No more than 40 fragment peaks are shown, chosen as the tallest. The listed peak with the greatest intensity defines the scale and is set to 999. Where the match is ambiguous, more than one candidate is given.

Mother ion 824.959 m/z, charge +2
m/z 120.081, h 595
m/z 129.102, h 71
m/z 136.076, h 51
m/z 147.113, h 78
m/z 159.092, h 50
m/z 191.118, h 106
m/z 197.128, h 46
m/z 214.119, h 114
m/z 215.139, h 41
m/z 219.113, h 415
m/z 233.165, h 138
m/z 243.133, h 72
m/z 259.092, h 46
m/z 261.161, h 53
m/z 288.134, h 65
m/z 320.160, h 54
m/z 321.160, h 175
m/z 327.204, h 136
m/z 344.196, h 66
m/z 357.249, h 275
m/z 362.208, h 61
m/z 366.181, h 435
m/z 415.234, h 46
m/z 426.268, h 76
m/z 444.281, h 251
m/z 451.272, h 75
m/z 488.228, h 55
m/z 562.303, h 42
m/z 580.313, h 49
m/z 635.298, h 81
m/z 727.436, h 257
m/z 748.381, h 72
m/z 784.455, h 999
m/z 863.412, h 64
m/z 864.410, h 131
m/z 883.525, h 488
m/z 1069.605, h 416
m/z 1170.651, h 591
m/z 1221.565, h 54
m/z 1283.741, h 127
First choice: FAFITWVGPSVSPLK
Conf.: 0.99
Intensity explained: 84%; Bond coverage: 10 of 14; Protein: Coactosin-like protein (NEMVEDRAFT_v1g170922, A7SI89); Residues: 78-92; Order not shown by the fragments: F1-A2, P9-V11, P13-L14
Fragment matches: 147.113 (y1) | 357.249 (y3) | 444.281 (y4) | 727.436 (y7) | 784.455 (y8) | 883.525 (y9) | 1069.605 (y10) | 1170.651 (y11) | 1283.741 (y12) | 219.113 (b2) | 366.181 (b3) | 580.313 (b5) | 129.102 (y1-H2O) | 426.268 (y4-H2O) | 562.303 (b5-H2O) | 748.381 (b6-H2O) | 191.118 (a2) | 197.128 (internal IT-H2O) | 215.139 (internal IT) | 233.165 (internal FI-CO) | 261.161 (internal FI) | 288.134 (internal TW) | 344.196 (internal FIT-H2O) | 362.208 (internal FIT) | 120.081 (imm(F)) | 159.092 (imm(W))

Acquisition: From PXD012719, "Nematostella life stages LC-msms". The biological source of the sample is Nematostella vectensis. Digestion was done with trypsin. Mass spectrometer used: Q Exactive. Multiply charged fragments may be listed at their singly charged m/z, since the data were charge-deconvoluted.